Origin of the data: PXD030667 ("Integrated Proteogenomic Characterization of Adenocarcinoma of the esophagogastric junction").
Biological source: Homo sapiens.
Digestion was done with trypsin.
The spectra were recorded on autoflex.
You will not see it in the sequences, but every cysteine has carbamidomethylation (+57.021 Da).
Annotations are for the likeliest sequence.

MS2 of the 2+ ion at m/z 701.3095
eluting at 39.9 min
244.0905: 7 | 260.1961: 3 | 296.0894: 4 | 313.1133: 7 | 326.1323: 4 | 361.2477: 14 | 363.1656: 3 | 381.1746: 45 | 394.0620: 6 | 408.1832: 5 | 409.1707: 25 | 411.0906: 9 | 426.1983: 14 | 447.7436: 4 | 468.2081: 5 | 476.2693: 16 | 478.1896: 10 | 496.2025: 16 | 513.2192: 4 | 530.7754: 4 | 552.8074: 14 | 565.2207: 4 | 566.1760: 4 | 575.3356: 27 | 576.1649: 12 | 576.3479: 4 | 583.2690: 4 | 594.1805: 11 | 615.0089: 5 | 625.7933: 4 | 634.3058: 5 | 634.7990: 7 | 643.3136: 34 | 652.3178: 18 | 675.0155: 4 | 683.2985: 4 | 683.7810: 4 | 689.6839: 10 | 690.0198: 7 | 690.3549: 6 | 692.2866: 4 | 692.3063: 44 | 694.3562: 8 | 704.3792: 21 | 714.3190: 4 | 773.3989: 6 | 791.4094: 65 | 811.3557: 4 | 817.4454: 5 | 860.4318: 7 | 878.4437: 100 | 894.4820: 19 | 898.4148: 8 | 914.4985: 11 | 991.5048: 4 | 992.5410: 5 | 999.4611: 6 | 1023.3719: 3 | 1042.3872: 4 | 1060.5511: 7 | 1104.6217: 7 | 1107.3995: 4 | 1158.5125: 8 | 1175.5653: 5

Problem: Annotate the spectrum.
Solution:
* 260.1961 = y2 +LK
* 361.2477 = y3 +T
* 476.2693 = y4 +D
* 575.3356 = y5 +V
* 704.3792 = y6 +E
* 791.4094 = y7 +S
* 878.4437 = y8 +S
* 1158.5125 = y10 +S[Phospho]L
* 244.0905 = b2 +QD
* 411.0906 = b3 +S[Phospho]
* 773.3989 = y7-H2O
* 860.4318 = y8-H2O
* 1060.5511 = y10-H3PO4
* 530.7754 = y10-H3PO4²⁺
* 1175.5653 = y11-H3PO4
* 313.1133 = b3-H3PO4
* 394.0620 = b3-NH3
* 426.1983 = b4-H3PO4
* 594.1805 = b5-NH3
* 1023.3719 = b9-H2O
* 652.3178 = parent-H3PO4²⁺
* 692.3063 = parent-H2O²⁺

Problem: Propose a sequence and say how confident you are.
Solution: {"QDS[Phospho]LSSEVDTLK": "99%"}

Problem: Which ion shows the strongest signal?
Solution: At m/z 878.4437 the ion is y8, which denotes the last 8 residues (SSEVDTLK), charge 1+.

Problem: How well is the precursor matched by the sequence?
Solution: m/z (calc) = 701.3109; error = -2.0 ppm.